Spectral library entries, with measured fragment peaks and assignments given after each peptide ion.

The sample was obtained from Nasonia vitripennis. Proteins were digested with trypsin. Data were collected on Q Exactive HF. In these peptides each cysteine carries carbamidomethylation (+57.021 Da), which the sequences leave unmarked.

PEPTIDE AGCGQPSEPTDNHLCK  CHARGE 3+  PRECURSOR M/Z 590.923
129.066 <5> (b2)
129.102 <11> (y1-H2O)
130.086 <2> (y1-NH3)
133.043 <24> (immonium C(cam))
146.092 <6>
147.112 <8> (y1)
157.097 <6> (internal PS-CO)
167.082 <10> (internal PS-H2O)
169.060 <2>
185.092 <10> (internal PS)
186.087 <5> (internal GQ)
190.064 <2> (internal GC-CO)
201.033 <2>
201.086 <8>
217.081 <2> (internal SE)
218.059 <9> (internal GC)
226.155 <10>
235.085 <5>
244.165 <100>
255.108 <5>
261.101 <6> (a3)
289.096 <17> (b3)
296.123 <25> (internal PSE-H2O)
307.143 <11> (y2)
314.135 <18> (internal PSE)
346.116 <19> (b4)
348.155 <5>
363.143 <10>
366.140 <2>
368.104 <1>
391.232 <18>
403.140 <5> (internal GCGQ)
420.227 <2> (y3)
457.149 <6> (b5-NH3)
462.270 <6>
474.177 <12> (b5)
492.732 <20> (y8 2+)
548.243 <7> (y9-H2O 2+)
557.278 <5>
565.231 <2>
573.302 <30>
600.770 <2> (y10 2+)
627.260 <1> (internal PSEPTD)
631.783 <1>
640.287 <8> (y11-H2O 2+)
649.294 <44> (y11 2+)
671.327 <9> (y5)
678.319 <4> (internal PTDNHL)
704.326 <2> (y12-H2O 2+)
704.805 <4> (y12-NH3 2+)
705.316 <4>
724.322 <2>
729.372 <2>
786.353 <6> (y6)
878.362 <2>
887.403 <7> (y7)
966.430 <5>
967.430 <5> (y8-NH3)
984.455 <59> (y8)
991.462 <2>
1095.477 <2> (y9-H2O)
1113.488 <5> (y9)
1200.531 <7> (y10)
1297.586 <9> (y11)
How sure: 0.99

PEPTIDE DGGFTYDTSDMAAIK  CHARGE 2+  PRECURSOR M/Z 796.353
110.071 <21>
120.081 <100> (immonium F)
129.066 <7>
129.102 <57> (y1-H2O)
130.087 <15> (y1-NH3)
136.076 <33> (immonium Y)
147.113 <29> (y1)
159.091 <24>
173.056 <11> (b2)
175.119 <20>
183.150 <9>
185.164 <7>
186.123 <7>
197.128 <13>
199.180 <9>
201.123 <11>
214.155 <17>
215.139 <9>
221.128 <8> (internal FT-CO)
230.077 <41> (b3)
237.124 <8>
242.149 <9>
246.180 <8>
249.123 <9> (internal FT)
260.196 <15> (y2)
262.117 <11> (internal GGF)
289.084 <8>
331.233 <12> (y3)
349.150 <17> (a4)
360.224 <10>
377.144 <23> (b4)
402.270 <12> (y4)
436.150 <16>
460.179 <12> (b5-H2O)
475.231 <10>
478.191 <13> (b5)
498.232 <10>
507.294 <11>
533.313 <9> (y5)
537.313 <19>
550.192 <12>
735.374 <11> (y7)
751.322 <8>
786.378 <12>
787.358 <9>
836.418 <22> (y8)
837.436 <8>
841.357 <9>
896.458 <10>
897.465 <10>
906.419 <7>
933.462 <11>
951.443 <41> (y9)
976.437 <35>
978.459 <11>
991.467 <7>
991.979 <13>
1044.008 <8>
1047.464 <11>
1054.554 <9>
1114.506 <40> (y10)
1215.556 <33> (y11)
1217.536 <8>
1349.579 <8>
How sure: 0.99